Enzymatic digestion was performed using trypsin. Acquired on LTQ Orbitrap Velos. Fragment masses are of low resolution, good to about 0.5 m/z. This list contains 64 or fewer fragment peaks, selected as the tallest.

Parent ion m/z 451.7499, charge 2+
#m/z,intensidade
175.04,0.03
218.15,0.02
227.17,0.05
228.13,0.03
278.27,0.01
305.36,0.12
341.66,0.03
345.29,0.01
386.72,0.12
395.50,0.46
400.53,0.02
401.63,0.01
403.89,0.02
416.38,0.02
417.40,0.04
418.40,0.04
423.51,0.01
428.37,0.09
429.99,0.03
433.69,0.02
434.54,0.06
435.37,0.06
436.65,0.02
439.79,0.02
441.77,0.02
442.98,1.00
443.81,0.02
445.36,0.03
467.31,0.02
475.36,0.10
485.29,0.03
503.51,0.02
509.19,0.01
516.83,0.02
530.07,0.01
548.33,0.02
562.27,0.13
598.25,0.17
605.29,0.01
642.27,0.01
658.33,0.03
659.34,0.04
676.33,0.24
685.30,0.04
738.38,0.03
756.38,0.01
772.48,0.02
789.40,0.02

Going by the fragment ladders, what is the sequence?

Neutral mass 901.485 Da (precursor m/z 451.7499, 2+).

The y ions, taken from the C-terminus, build up from water plus a proton (19.018):
y(n) 305.36: +286.34 = perhaps C(+45.99) + H (order unknown)
y(n) 418.40: +113.04 = L/I
y(n) 475.36: +56.96 = G
y(n) 562.27: +86.91 = S
y(n) 676.33: +114.06 = N
y(n) 789.40: +113.07 = L/I
Step from the final y ion to the whole peptide (MH+): 113.09 = maybe L/I

b series read N-terminus first; origin at a proton (1.007):
b2 227.17: +226.16 = perhaps E + P, or L/I + L/I (order unknown)
b4 428.37: +201.20 = perhaps N + S (order unknown)
b5 485.29: +56.92 = G
b6 598.25: +112.96 = L/I
b7 685.30: +87.05 = S
Whole peptide (MH+, less water) minus the last b ion: 199.18 = perhaps A + K/Q (order unknown)

Combined: {113.09}LNSGLS{199.18}. These steps give only the mass of each gap. Each L may be isoleucine.

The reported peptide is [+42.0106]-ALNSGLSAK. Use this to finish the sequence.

113.09 Da is [+42.0106]-A, whose residues add up to 113.048.
199.18 Da is AK, whose residues add up to 199.132.
The whole peptide comes to 901.487 Da, against 901.485 measured.

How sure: 0.99
Fragment matches: 227.17 is b(2) | 305.36 is y(3) | 395.50 is y(8)^2 | 418.40 is y(4) | 428.37 is b(4) | 442.98 is p-H2O^2 | 475.36 is y(5) | 485.29 is b(5) | 562.27 is y(6) | 598.25 is b(6) | 658.33 is y(7)-H2O | 659.34 is y(7)-NH3 | 676.33 is y(7) | 685.30 is b(7) | 738.38 is b(8)-H2O | 772.48 is y(8)-NH3 | 789.40 is y(8)